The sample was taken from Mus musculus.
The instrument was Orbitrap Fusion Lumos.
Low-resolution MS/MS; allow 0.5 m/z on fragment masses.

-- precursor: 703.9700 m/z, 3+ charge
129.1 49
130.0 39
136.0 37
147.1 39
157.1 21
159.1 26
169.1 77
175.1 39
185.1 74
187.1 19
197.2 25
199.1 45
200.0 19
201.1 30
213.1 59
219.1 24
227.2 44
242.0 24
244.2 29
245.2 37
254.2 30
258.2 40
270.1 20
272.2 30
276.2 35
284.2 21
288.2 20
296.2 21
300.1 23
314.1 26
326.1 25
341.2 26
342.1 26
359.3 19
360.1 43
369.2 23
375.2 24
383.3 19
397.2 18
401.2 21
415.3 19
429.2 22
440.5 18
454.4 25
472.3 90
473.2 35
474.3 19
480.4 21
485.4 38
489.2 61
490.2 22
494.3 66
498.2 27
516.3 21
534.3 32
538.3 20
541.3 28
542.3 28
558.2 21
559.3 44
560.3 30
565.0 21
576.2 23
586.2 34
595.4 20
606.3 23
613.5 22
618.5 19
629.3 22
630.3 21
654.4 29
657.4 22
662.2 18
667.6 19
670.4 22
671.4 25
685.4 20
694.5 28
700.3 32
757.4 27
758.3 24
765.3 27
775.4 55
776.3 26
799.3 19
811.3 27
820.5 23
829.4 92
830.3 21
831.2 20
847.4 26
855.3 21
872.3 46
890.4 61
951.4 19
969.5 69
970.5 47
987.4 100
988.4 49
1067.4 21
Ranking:
1) ASLS(+79.97)PM(+15.99)DEPVPDSESPVEK | likely, 65%
2) ASLSPM(+15.99)DEPVPDSES(+79.97)PVEK | unlikely, 15%
3) ASLSPM(+15.99)DEPVPDS(+79.97)ESPVEK | unlikely, 15%
From protein: Microtubule-associated protein 1B (Map1b, P14873)
Position in protein: 1370-1388
Ion assignments for the first candidate: y_1-H2O (129.1), y_1 (147.1), b_2 (159.1), a_3 (244.2), b_3-H2O (254.2), b_3 (272.2), y_2 (276.2), b_4-H3PO4 (341.2), y_3 (375.2), y_4 (472.3), y_4 isotope (473.2), y_9 2+ (494.3), y_5-H2O (541.3), y_5 (559.3), b_7-H3PO4 (700.3), y_7-H2O (757.4), y_7 (775.4), b_8-H3PO4 (829.4), b_8-H3PO4 isotope (830.3), y_8 (890.4), y_9 (987.4), y_9 isotope (988.4)